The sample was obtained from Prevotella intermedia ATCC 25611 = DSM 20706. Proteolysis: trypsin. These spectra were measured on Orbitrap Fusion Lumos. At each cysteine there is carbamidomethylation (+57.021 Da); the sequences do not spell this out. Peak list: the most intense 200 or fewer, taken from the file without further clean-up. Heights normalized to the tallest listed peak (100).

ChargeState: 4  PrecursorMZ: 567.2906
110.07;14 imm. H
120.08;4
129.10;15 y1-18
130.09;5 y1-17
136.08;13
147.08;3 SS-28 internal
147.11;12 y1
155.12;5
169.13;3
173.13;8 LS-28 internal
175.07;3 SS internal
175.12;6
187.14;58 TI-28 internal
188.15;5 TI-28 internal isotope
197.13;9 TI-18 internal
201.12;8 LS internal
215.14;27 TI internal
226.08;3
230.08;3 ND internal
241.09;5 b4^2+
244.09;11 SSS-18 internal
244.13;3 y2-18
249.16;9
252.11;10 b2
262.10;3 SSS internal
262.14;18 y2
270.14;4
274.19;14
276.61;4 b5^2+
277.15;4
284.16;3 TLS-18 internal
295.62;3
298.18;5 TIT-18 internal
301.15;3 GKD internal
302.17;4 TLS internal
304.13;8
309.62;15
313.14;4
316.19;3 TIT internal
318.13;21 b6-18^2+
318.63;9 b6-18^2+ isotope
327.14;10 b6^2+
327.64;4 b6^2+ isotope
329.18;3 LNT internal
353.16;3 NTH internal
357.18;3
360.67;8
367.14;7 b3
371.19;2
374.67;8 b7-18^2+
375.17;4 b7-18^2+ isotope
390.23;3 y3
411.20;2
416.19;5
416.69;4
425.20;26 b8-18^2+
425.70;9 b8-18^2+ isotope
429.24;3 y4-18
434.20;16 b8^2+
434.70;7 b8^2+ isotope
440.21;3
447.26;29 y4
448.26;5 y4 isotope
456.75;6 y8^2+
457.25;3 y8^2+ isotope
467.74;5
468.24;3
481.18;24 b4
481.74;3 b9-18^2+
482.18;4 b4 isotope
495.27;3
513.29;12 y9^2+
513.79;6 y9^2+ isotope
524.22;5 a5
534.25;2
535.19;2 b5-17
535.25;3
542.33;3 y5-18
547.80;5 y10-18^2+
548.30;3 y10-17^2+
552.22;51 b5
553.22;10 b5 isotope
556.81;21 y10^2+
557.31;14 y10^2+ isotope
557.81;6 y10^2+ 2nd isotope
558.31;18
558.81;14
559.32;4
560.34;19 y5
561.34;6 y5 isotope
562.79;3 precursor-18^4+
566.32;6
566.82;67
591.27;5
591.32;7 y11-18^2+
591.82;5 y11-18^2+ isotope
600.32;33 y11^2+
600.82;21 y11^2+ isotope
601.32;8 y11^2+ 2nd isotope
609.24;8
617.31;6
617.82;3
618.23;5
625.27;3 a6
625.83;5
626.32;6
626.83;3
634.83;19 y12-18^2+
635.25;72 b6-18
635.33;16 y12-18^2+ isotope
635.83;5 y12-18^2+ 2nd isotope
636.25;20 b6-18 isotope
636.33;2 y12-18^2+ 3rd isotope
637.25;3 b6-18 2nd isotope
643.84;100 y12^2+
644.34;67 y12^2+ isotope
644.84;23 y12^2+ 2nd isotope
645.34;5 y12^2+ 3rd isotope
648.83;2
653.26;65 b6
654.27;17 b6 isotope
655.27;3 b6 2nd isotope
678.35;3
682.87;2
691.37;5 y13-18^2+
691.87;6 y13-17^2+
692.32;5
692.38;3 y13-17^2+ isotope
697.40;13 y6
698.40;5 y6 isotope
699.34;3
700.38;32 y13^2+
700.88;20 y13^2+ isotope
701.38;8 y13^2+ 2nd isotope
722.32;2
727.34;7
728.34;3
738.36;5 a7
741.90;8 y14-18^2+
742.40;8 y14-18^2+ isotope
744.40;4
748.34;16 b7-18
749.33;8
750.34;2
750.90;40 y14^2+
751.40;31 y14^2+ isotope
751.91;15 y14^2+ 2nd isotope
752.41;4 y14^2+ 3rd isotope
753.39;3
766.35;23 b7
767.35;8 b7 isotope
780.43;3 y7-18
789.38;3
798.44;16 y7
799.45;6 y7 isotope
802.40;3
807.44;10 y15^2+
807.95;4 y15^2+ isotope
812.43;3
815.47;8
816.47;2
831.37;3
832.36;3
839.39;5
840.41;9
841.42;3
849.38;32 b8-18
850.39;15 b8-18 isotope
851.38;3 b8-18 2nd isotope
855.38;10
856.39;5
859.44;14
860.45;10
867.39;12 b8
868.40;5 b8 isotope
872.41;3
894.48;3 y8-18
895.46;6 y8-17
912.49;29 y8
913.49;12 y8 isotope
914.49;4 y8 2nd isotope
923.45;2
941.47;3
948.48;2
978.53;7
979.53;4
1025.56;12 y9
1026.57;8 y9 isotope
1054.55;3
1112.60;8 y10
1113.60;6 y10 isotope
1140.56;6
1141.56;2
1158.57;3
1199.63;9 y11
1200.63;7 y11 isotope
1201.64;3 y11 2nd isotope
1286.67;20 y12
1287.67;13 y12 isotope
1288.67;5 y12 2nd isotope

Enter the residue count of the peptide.
Its length is 21 residues.

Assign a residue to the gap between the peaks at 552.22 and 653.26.
Gap: 101.04 | Match: threonine (T) | Residue mass: 101.05

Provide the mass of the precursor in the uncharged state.
From (m/z − 1.00728) × 4 we get 2265.133 Da.

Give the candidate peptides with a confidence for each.
- HNDNATITLSSSLNTHIGKDK	secure

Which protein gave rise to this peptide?
TonB-dependent receptor (CUC04_01990, A0A2G9IFD4), residues 392 to 412; it is shared, with other genes numbering 13.

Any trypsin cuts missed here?
Yes, 1: after K19.

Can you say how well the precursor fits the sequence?
From the calculated m/z, 567.2910, an error of -0.7 ppm follows.